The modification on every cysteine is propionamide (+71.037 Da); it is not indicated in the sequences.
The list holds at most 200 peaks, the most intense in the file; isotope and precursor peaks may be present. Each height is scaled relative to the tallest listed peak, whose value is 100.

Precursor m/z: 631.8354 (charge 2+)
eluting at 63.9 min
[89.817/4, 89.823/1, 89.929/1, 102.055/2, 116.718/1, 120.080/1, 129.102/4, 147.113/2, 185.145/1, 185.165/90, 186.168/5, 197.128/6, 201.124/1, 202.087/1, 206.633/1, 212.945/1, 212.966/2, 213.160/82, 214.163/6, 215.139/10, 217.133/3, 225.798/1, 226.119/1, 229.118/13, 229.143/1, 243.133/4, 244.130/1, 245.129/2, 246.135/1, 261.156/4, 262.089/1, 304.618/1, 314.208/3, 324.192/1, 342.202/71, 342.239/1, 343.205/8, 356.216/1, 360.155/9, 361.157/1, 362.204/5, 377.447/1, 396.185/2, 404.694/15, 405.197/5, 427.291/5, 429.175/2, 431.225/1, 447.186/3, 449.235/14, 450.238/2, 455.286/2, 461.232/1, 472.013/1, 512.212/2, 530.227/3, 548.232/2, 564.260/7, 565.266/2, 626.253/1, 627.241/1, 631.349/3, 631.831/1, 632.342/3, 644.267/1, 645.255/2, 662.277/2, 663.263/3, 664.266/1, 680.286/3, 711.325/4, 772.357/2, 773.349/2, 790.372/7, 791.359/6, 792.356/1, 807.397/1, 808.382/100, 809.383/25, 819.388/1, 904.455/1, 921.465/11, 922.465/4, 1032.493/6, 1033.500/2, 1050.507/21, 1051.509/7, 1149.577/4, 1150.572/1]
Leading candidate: IVEIPFN[Deamidated]STNK
Confidence: 99%
Calculated mass: 1261.6554 Da | Precursor error: +0.7 ppm | Explained intensity: 91% | Bonds covered: 10 of 10 | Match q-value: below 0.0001 | Protein match: Sodium/potassium-transporting ATPase subunit alpha-1 (ATP1A1, Q08DA1) | Residues: 475-485 | Protein's organism: Bos taurus
Fragment ions: imm E at 102.06 | imm F at 120.08 | y1-H2O at 129.10 | y1 at 147.11 | a2 at 185.17 | a2 M+1 at 186.17 | internal-VE-CO at 201.12 | b2 at 213.16 | b2 M+1 at 214.16 | internal-EI-CO at 215.14 | internal-PF-CO at 217.13 | internal-VE at 229.12 | internal-EI at 243.13 | y2-NH3 at 244.13 | internal-PF at 245.13 | internal-PF M+1 at 246.14 | y2 at 261.16 | a3 at 314.21 | b3-H2O at 324.19 | b3 at 342.20 | b3 M+1 at 343.21 | internal-PFN[Deamidated] at 360.16 | internal-PFN[Deamidated] M+1 at 361.16 | y3 at 362.20 | y7-NH3 2+ at 396.19 | y7 2+ at 404.69 | y7 2+ M+1 at 405.20 | a4 at 427.29 | y4-H2O at 431.23 | internal-PFN[Deamidated]S at 447.19 | y4 at 449.24 | y4 M+1 at 450.24 | b4 at 455.29 | y8 2+ at 461.23 | internal-PFN[Deamidated]ST at 548.23 | y5 at 564.26 | y5 M+1 at 565.27 | precursor 2+ at 631.83 | internal-PFN[Deamidated]STN at 662.28 | y6 at 711.33 | y7-H2O at 790.37 | y7-NH3 at 791.36 | y7-NH3 M+1 at 792.36 | y7 at 808.38 | y7 M+1 at 809.38 | y8 at 921.47 | y8 M+1 at 922.47 | y9-H2O at 1032.49 | y9-H2O M+1 at 1033.50 | y9 at 1050.51 | y9 M+1 at 1051.51 | y10 at 1149.58 | y10 M+1 at 1150.57

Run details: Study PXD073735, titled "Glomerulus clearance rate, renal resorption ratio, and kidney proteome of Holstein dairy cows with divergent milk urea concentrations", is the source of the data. The analysed material came from Bos taurus. Digested with trypsin. The mass spectrometer was Q Exactive HF.